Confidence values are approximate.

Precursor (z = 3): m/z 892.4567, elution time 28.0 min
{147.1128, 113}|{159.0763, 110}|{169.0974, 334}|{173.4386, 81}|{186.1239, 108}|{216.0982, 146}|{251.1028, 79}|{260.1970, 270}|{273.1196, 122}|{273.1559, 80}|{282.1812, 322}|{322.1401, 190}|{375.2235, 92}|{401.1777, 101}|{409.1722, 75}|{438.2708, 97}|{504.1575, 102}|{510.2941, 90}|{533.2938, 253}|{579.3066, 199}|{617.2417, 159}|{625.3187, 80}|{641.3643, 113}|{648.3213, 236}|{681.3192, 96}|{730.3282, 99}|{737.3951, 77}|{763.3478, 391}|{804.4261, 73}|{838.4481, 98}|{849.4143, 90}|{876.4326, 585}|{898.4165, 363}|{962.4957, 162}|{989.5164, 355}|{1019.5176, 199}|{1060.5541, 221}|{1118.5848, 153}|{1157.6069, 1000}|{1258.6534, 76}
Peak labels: 147.1128 [y1]; 260.1970 [y2]; 375.2235 [y3]; 533.2938 [y5]; 648.3213 [y6]; 763.3478 [y7]; 876.4326 [y8]; 989.5164 [y9]; 1060.5541 [y10]; 1157.6069 [y11]; 579.3066 [y11^2]; 1258.6534 [y12]; 159.0763 [b2]; 322.1401 [b3]; 409.1722 [b4]; 681.3192 [b7]; 849.4143 [b9]; 962.4957 [b10]; 1019.5176 [b11]; 1118.5848 [b12]; 169.0974 [internal-PA]; 186.1239 [internal-GK]; 216.0982 [internal-NT]; 251.1028 [internal-YS]; 273.1196 [internal-GNT]; 273.1559 [internal-SGK]; 282.1812 [internal-PAI]; 438.2708 [internal-PAIGV]; 510.2941 [internal-PAIID]; 625.3187 [internal-PAIIDD]
Peptide: SAYSSGKPAIGVGAGNTPAIIDDSADIK
Estimated probability: 0.99
Alternative assignments: nothing close
Modifications: none
Intensity explained: 83%
From protein: Aldehyde-alcohol dehydrogenase (adhE1, Q184F6)
Protein positions: 204-231
Organism: Clostridioides difficile
Observed mass: 2674.348 Da

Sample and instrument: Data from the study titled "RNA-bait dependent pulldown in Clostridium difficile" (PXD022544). The analysed material came from Clostridioides difficile 630. Proteolytic enzyme: trypsin. Instrument: Orbitrap Fusion, HCD.